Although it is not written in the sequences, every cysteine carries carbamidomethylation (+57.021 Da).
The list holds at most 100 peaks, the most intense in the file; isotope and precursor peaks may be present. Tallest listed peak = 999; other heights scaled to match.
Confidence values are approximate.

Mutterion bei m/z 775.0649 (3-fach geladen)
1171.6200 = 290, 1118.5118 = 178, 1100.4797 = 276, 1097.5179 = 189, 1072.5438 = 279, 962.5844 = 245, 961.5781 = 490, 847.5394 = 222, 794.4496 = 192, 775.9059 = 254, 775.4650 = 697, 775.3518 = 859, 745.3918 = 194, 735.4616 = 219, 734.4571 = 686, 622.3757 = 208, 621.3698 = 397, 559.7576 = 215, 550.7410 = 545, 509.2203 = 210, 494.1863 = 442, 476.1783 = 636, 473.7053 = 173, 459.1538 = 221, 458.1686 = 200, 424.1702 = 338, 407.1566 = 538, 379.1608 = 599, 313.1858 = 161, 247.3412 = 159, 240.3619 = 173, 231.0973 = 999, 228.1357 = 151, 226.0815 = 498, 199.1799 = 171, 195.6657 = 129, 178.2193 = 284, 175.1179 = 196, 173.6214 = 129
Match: TSGHDHPDVATMLNILALVYR
Posterior probability: 0.90
Chemical formula: C102H163N29O31S
Intensity explained: 32%
Bonds covered: 8 of 20
Observed mass: 2322.173 Da
Order not shown by the fragments: T1-D8, T11-L13, A17-Y20
Peak annotations:
175.1179  y1
424.1702  b8²⁺
473.7053  b9²⁺
509.2203  b10²⁺
550.7410  b11-H2O²⁺
621.3698  y5
622.3757  y5 M+1
734.4571  y6
735.4616  y6 M+1
847.5394  y7
961.5781  y8
962.5844  y8 M+1
1100.4797  b11-H2O

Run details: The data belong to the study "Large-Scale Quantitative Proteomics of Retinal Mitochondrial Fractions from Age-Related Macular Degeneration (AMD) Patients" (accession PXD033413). The sample was sourced from Homo sapiens. Experimental condition: material: retinal pigment epithelium, organelle-enriched fraction; clinical group: early AMD (Minnesota Grading System stage 2). Proteolysis: trypsin. The instrument was Orbitrap Fusion Lumos.